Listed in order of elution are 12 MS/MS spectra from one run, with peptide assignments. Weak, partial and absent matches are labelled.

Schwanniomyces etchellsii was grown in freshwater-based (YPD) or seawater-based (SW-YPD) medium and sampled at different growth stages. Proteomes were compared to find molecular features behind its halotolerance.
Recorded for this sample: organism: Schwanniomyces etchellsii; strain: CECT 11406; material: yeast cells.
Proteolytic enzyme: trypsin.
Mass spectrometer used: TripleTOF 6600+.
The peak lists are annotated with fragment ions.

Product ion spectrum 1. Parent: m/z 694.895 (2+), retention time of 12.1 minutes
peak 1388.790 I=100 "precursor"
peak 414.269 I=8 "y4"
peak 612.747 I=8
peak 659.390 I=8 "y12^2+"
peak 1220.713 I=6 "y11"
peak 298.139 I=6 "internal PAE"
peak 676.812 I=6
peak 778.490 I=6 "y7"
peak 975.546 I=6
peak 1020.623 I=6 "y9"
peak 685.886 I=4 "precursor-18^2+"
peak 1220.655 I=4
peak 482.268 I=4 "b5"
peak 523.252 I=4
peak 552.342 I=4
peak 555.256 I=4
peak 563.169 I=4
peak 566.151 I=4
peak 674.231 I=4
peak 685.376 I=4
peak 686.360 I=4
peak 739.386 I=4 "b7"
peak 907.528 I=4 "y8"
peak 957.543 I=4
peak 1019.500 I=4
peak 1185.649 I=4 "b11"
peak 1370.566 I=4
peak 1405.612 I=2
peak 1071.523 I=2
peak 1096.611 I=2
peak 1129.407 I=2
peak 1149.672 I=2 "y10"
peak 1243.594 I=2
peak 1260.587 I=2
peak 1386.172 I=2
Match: APAELEKVHPLGK
Confidence: confident
Other contenders: none found

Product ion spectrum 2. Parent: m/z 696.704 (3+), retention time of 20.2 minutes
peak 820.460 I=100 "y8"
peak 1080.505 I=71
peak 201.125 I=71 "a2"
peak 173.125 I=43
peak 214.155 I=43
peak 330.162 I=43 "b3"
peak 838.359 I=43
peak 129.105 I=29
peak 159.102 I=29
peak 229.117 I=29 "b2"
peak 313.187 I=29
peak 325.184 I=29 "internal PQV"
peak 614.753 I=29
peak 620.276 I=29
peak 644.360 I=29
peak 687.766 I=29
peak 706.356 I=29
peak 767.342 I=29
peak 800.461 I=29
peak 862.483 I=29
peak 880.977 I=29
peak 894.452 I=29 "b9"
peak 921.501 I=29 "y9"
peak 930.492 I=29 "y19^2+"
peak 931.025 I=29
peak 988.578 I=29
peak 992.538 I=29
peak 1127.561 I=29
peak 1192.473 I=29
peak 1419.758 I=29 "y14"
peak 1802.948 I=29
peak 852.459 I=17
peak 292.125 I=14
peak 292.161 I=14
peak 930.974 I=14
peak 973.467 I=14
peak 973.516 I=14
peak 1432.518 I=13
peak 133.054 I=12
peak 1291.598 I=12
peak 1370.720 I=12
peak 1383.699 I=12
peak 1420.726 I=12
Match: DITGGPKPQVSSTPFGIASTK
Confidence: probable
Other contenders: none found

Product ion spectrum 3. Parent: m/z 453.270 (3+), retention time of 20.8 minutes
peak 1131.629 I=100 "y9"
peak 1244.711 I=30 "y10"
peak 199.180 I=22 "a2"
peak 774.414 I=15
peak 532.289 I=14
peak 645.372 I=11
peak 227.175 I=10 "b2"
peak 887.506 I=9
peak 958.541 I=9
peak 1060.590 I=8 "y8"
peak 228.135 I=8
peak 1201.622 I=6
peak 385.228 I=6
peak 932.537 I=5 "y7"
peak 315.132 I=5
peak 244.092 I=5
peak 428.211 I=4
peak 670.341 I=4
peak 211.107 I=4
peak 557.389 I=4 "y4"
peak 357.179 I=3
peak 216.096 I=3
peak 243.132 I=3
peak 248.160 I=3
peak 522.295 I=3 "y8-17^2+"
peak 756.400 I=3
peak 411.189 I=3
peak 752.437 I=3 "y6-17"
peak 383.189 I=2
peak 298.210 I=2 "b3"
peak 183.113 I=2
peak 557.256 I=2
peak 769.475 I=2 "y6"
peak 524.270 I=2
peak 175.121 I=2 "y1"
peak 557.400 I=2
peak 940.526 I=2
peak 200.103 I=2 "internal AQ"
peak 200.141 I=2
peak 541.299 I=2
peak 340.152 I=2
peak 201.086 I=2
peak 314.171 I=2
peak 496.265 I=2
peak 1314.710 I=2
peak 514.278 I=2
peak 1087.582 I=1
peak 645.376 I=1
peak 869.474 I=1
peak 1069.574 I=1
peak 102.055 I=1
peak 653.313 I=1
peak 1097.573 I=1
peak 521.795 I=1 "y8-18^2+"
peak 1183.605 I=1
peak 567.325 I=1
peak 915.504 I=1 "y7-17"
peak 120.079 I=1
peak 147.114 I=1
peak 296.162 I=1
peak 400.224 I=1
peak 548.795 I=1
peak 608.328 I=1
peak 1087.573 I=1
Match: ILAQYPDILRR
Confidence: confident
Other contenders: none found

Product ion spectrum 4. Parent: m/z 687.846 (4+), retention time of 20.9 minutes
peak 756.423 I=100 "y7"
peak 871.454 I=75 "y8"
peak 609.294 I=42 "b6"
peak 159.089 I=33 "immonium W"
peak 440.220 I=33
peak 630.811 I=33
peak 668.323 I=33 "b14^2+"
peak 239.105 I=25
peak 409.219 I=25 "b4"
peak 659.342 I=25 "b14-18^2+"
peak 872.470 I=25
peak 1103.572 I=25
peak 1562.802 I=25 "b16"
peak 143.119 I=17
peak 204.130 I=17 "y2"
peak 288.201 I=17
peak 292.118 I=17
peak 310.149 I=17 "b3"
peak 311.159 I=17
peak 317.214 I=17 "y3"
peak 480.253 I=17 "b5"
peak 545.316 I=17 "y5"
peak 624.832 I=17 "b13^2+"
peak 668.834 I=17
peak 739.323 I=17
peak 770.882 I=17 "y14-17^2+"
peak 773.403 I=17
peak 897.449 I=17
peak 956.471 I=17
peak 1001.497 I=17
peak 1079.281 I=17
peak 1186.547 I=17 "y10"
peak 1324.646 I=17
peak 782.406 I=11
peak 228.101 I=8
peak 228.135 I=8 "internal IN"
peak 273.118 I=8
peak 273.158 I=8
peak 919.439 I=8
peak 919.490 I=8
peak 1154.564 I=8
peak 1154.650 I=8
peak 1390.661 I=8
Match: THAVAEKPQASAGSINWEDPNLDIGK
Confidence: probable
Other contenders: none found

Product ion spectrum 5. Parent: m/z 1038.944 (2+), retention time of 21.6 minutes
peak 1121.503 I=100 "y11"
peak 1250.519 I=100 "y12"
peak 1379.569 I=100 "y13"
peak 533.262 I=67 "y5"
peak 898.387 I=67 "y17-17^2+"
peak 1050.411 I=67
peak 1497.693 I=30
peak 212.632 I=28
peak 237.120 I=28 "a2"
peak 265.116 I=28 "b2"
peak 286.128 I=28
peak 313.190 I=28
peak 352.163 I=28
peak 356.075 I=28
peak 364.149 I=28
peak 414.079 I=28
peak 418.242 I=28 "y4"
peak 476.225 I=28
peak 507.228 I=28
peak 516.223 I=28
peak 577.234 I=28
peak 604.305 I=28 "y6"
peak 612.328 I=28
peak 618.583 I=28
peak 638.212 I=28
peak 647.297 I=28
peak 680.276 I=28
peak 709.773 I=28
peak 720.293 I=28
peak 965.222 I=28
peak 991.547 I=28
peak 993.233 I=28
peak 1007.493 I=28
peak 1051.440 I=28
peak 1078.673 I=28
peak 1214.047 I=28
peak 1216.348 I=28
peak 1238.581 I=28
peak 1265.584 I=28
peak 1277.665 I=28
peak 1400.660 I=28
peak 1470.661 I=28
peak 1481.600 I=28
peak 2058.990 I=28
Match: TYSAQFEEADAMEADAATR
Confidence: probable
Other contenders: none found

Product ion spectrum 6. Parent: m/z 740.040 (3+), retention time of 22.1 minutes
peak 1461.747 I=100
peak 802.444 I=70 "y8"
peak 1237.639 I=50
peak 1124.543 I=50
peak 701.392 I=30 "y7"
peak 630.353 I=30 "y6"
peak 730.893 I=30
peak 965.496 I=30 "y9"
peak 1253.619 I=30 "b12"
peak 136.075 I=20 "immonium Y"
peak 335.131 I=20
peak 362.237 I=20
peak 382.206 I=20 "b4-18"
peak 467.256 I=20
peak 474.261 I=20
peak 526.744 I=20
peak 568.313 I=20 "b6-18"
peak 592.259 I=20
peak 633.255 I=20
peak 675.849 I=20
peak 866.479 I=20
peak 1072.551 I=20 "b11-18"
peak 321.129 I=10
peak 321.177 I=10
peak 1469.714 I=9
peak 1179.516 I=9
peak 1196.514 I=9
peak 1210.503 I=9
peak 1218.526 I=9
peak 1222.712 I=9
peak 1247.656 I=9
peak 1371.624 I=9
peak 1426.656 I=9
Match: VAQTVSGLGYNYYTASPEVAK
Confidence: possible
Other contenders: none found

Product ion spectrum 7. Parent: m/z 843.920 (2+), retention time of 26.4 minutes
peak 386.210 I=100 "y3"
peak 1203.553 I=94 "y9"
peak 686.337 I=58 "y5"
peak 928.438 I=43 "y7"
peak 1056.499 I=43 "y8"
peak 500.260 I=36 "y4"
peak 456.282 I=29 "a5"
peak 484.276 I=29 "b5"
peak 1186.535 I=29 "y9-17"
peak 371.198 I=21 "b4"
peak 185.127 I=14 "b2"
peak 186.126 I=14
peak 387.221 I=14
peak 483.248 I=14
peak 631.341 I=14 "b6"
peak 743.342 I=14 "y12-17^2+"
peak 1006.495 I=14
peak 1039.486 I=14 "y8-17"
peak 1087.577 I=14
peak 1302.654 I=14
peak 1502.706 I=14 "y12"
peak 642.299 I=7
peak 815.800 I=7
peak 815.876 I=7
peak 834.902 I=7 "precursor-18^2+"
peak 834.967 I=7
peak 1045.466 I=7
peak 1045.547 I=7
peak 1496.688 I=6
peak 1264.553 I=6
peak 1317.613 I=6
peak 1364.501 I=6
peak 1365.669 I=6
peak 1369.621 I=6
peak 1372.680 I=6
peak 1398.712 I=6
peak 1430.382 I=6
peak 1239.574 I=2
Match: LAADIFQNQWNPNR
Confidence: confident
Other contenders: none found

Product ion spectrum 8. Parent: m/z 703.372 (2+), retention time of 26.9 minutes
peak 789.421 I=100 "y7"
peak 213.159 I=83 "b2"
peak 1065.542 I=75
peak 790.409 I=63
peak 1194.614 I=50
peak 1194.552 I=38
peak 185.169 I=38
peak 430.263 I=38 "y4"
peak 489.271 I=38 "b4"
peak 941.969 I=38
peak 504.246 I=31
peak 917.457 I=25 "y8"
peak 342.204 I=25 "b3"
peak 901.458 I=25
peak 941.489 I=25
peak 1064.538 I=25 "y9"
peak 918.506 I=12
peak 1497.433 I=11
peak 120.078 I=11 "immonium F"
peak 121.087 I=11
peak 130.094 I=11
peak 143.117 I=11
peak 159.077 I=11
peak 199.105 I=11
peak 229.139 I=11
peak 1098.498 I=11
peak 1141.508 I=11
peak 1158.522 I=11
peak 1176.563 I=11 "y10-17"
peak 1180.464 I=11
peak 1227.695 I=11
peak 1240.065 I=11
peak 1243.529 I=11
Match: VIEFQPFDPVSK
Confidence: probable
Other contenders: none found

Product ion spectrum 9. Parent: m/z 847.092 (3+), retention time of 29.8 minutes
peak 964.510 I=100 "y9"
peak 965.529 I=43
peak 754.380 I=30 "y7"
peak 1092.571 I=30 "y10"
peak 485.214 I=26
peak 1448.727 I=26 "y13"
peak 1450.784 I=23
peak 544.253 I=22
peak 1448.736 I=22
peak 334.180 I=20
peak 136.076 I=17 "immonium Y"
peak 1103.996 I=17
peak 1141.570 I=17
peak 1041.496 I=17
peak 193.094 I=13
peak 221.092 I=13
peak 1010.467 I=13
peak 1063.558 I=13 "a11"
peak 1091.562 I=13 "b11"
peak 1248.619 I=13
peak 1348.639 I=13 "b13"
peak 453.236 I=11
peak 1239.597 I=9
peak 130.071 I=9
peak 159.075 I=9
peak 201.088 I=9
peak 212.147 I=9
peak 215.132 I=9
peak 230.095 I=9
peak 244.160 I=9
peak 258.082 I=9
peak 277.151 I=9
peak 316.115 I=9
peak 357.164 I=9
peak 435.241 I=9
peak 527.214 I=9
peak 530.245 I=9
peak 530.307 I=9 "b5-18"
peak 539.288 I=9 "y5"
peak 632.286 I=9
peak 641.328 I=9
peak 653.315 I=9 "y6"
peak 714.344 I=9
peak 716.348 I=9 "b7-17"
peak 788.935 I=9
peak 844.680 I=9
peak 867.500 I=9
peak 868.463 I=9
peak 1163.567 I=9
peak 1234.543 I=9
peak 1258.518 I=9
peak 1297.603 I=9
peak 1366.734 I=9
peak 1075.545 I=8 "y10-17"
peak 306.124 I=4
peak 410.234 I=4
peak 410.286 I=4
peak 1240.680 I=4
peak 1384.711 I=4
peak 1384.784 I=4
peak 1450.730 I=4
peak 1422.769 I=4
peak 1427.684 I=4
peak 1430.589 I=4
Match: VATYLQGGPGFPC(cam)VQPLTNSGFTK
Confidence: probable
Other contenders: none found

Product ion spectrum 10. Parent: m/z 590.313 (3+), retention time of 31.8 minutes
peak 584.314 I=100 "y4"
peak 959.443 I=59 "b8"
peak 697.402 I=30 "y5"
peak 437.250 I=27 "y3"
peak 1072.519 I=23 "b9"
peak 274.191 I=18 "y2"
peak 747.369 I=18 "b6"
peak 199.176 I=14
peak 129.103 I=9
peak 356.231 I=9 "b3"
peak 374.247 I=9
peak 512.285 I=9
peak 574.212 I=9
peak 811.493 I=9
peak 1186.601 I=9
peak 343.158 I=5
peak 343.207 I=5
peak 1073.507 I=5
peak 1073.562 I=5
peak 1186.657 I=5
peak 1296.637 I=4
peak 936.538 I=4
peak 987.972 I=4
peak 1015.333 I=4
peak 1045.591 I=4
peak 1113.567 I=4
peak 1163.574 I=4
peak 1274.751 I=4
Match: KINFEDPDILFYVR
Confidence: confident
Other contenders: none found

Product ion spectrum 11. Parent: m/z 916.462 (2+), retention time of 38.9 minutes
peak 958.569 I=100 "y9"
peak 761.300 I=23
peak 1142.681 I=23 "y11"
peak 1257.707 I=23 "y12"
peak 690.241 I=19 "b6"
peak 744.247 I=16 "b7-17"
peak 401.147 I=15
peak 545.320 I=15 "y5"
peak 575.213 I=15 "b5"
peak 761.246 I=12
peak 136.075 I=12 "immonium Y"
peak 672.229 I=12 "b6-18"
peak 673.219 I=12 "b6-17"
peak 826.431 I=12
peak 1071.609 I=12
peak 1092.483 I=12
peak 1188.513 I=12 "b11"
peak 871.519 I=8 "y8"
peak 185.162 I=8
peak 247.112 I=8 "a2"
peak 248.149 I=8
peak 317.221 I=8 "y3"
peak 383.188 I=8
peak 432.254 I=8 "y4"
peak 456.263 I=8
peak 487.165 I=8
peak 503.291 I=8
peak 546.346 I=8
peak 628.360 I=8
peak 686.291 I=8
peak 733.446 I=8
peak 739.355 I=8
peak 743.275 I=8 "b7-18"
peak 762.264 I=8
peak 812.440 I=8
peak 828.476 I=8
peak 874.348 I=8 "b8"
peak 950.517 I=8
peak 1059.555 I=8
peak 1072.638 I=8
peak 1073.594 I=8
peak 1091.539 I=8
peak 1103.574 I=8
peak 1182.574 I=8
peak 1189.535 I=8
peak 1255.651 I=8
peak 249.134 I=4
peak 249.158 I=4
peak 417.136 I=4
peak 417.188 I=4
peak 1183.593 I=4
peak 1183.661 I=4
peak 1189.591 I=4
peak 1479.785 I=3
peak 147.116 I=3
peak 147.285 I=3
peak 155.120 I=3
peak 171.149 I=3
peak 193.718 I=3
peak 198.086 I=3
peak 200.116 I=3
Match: (pyro)-QYGNEDAISNLVIDAVK
Confidence: probable
Other contenders: none found

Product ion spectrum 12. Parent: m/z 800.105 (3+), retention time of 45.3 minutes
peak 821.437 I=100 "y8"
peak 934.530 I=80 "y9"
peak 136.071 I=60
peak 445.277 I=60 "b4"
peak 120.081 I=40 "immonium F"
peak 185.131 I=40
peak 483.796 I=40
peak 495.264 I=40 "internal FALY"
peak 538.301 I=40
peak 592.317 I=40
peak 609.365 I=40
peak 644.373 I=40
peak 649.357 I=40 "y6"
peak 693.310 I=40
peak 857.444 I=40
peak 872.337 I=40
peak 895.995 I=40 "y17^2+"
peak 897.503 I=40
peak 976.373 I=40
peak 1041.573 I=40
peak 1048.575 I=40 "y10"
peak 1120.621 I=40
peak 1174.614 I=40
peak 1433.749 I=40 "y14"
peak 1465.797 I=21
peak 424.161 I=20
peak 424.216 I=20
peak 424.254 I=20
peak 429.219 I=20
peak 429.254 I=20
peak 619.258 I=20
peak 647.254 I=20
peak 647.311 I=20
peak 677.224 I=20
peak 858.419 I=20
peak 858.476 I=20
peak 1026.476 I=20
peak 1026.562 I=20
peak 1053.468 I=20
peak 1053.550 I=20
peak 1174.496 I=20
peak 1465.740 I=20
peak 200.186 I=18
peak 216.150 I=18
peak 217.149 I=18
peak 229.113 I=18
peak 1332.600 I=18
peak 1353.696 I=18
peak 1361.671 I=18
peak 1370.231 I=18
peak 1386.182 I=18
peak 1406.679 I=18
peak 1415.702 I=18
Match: IFALYPFINSLANIATTQSSVK
Confidence: probable
Other contenders: none found